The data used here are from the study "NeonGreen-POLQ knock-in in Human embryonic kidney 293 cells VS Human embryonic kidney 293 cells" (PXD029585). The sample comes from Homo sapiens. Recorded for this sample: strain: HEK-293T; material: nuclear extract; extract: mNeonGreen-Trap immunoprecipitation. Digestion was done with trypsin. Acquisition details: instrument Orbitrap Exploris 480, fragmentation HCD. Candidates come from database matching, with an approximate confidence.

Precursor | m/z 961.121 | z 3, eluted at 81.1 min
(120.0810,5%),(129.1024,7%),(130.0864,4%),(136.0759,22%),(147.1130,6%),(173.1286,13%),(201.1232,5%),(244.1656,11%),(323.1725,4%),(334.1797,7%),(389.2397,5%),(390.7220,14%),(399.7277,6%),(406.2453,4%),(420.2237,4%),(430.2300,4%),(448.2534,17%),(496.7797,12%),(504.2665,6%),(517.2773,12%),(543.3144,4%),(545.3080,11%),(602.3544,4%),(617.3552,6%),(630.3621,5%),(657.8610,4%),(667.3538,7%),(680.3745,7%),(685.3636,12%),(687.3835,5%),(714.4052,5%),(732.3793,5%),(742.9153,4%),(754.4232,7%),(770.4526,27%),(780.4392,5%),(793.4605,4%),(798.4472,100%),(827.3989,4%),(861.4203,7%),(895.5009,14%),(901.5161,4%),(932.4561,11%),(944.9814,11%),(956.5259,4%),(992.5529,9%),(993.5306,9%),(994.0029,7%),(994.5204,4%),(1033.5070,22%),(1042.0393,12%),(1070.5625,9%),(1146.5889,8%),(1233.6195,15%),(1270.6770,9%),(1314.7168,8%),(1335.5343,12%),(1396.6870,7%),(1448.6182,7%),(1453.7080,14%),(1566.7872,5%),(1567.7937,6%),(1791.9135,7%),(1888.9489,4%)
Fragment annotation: y1 at 147.11, y2 at 244.17, y4 at 430.23, y5 at 543.31, y6 at 680.37, y7 at 793.46, y8 at 956.53, y9 at 1070.56, y11 at 1270.68, b11 at 1335.53, b12 at 1448.62, y1-H2O at 129.10, y1-NH3 at 130.09, imm(F) at 120.08, imm(Y) at 136.08
Candidate: TTFAWHTEDMDLYSINYLHLGEPK (very likely)
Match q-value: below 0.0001 | Source protein: Lysine-specific demethylase 4D (KDM4D, Q6B0I6) | Protein positions: 187-210 | Protein's organism: Homo sapiens